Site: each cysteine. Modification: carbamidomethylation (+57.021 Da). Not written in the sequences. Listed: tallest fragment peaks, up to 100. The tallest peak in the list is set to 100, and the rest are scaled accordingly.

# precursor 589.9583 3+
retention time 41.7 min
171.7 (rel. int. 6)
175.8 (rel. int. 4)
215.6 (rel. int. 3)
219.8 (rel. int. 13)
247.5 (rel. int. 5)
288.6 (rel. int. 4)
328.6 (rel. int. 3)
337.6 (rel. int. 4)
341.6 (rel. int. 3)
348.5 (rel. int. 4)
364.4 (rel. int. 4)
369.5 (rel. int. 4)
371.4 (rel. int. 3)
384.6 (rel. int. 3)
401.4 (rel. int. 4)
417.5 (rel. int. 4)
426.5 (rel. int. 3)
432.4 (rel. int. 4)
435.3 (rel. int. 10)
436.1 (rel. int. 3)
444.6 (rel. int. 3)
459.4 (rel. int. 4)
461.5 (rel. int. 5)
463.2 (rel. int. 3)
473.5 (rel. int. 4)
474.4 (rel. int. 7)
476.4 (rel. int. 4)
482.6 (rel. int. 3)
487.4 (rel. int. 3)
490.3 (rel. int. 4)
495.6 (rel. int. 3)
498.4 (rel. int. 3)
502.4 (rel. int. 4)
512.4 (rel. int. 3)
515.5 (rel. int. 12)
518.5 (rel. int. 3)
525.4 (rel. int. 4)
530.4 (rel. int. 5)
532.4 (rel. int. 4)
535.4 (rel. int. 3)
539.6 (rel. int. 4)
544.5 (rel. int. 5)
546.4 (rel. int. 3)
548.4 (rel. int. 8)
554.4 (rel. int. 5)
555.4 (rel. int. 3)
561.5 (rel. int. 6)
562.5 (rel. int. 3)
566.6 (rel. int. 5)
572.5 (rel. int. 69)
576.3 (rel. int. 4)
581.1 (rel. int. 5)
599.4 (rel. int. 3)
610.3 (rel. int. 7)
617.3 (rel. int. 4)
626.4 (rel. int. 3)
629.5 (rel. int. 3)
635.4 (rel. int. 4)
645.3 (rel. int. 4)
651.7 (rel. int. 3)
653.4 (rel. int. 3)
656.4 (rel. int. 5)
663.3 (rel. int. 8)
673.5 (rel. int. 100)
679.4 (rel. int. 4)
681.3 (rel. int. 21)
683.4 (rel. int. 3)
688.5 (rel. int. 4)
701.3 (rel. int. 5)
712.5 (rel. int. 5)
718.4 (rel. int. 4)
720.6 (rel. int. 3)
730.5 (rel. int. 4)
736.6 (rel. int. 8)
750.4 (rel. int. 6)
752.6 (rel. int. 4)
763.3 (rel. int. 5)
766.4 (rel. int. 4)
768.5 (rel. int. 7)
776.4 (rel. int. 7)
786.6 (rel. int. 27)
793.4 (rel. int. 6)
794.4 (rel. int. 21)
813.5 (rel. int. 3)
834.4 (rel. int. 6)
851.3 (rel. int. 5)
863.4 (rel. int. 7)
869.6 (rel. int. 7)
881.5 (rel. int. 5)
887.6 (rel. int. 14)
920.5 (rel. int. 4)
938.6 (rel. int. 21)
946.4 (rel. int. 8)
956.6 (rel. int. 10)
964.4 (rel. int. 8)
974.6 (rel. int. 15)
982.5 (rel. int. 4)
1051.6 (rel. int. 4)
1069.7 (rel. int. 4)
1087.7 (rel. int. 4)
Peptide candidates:
- DMSM[+15.9949]EALSTLTGNLLR, 0.60
- DM[+15.9949]SMEALSTLTGNLLR, 0.40
Observed mass: 1766.853 Da
Annotation for the leading candidate: 401.4 [y3]; 435.3 [y8-H2O++]; 463.2 [b4-H2O]; 515.5 [y4]; 572.5 [y5]; 610.3 [b5]; 663.3 [b6-H2O]; 673.5 [y6]; 681.3 [b6]; 776.4 [b7-H2O]; 786.6 [y7]; 794.4 [b7]; 881.5 [b8]; 887.6 [y8]; 956.6 [y9-H2O]; 974.6 [y9]; 982.5 [b9]; 1087.7 [y10]

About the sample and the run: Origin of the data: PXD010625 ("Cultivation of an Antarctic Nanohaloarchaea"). Recorded for this sample: run type: fraction series; organism: Candidatus Nanohaloarchaeum antarcticus with Halorubrum lacusprofundi (enrichment co-culture); material: cells (whole cell protein extract); extract: SDS-PAGE gel slice, in-gel trypsin digest; fraction: gel slice below 52 kDa. Digestion: trypsin. The data come from Orbitrap Fusion Lumos. Fragment tolerance: 0.5 m/z.